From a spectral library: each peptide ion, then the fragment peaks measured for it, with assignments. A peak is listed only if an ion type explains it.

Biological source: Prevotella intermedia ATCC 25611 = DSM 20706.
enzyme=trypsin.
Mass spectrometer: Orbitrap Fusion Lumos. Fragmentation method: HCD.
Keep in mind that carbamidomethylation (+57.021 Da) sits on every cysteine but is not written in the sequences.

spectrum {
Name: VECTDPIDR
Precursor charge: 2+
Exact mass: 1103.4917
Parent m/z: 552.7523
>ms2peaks
86.097;4 [imm. L/I]
102.055;5 [imm. E]
133.044;17 [imm. C(cam)]
175.120;17 [y1]
201.124;47 [a2]
229.120;29 [b2]
234.092;4 [int(CT-28)]
244.076;4 [int(CT-18)]
250.647;4 [y4^2+]
262.087;6 [int(CT)]
272.072;6 [int(EC-18)]
290.082;2 [int(EC)]
290.148;5 [y2]
359.104;3 [int(CTD-18)]
377.115;7 [int(CTD)]
389.152;5 [b3]
403.233;2 [y3]
429.695;4 [y7-18^2+]
438.701;10 [y7^2+]
483.260;3 [y4-17]
500.286;100 [y4]
615.314;23 [y5]
716.362;30 [y6]
859.372;3 [y7-17]
876.393;65 [y7]
987.421;2 [y8-18]
1005.436;13 [y8]
}
Match confidence: 99%

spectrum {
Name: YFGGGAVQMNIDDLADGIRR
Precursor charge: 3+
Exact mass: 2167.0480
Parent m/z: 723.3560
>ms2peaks
120.080;15 [imm. F]
136.075;41 [imm. Y]
175.118;5 [y1]
205.097;1 [int(FG)]
228.134;2 [int(VQ)]
243.108;4 [int(GGGA)]
251.166;2 [y4^2+]
283.144;46 [a2]
311.139;9 [b2]
368.160;3 [b3]
458.254;2 [y8^2+]
484.299;1 [y4-17]
501.325;20 [y4]
553.239;1 [b6]
629.330;3 [y11^2+]
670.362;1 [y6-17]
694.850;8 [y12^2+]
749.874;2 [y13-18^2+]
750.368;6 [y13-17^2+]
758.880;13 [y13^2+]
782.463;3 [y7-18]
800.472;7 [y7]
808.414;15 [y14^2+]
843.933;4 [y15^2+]
872.443;8 [y16^2+]
897.488;3 [y8-18]
900.953;13 [y17^2+]
915.499;5 [y8]
920.459;2 [y18-18^2+]
920.955;5 [y18-17^2+]
929.464;100 [y18^2+]
1002.997;16 [y19^2+]
1013.499;3 [y9-17]
1240.626;2 [y11-17]
1371.663;1 [y12-17]
1372.669;2 [y12-17 isotope]
}
Match confidence: 99%

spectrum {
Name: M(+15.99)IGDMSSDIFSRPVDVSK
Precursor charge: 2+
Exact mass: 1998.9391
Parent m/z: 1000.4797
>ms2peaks
129.102;17 [y1-18]
147.112;17 [y1]
233.131;100 [a2]
234.145;35 [y2]
261.127;38 [b2]
318.148;13 [b3]
333.213;35 [y3]
369.177;23 [b4-64]
433.175;36 [b4]
448.240;17 [y4]
644.362;27 [y6]
800.459;12 [y7]
887.494;21 [y8]
1034.563;34 [y9]
1262.674;11 [y11]
1349.707;22 [y12]
1350.704;33 [y12 isotope]
1436.737;21 [y13]
1739.818;13 [y16]
}
Match confidence: 99%

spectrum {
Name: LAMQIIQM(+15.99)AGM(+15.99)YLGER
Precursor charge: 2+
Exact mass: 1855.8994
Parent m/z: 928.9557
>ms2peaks
104.052;36 [imm. M]
157.133;23 [a2]
175.118;36 [y1]
185.128;64 [b2]
316.168;26 [b3]
361.182;78 [y3]
444.227;100 [b4]
474.266;37 [y4]
529.316;22 [a5]
557.311;41 [b5]
637.329;29 [y5]
777.388;39 [y7-64]
841.385;34 [y7]
848.424;40 [y8-64]
912.423;37 [y8]
913.424;38 [y8 isotope]
995.458;30 [y9-64]
1123.516;59 [y10-64]
1236.599;41 [y11-64]
}
Match confidence: 99%

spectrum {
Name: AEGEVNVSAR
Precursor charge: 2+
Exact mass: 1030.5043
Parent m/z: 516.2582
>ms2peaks
102.054;8 [imm. E]
173.092;60 [a2]
175.118;18 [y1]
201.086;31 [b2]
246.156;5 [y2]
258.107;12 [b3]
316.112;4 [int(EGE)]
333.188;24 [y3]
387.149;4 [b4]
432.255;8 [y4]
546.299;36 [y5]
582.253;18 [b6-18]
645.367;39 [y6]
774.405;14 [y7]
831.430;100 [y8]
960.469;5 [y9]
}
Match confidence: 99%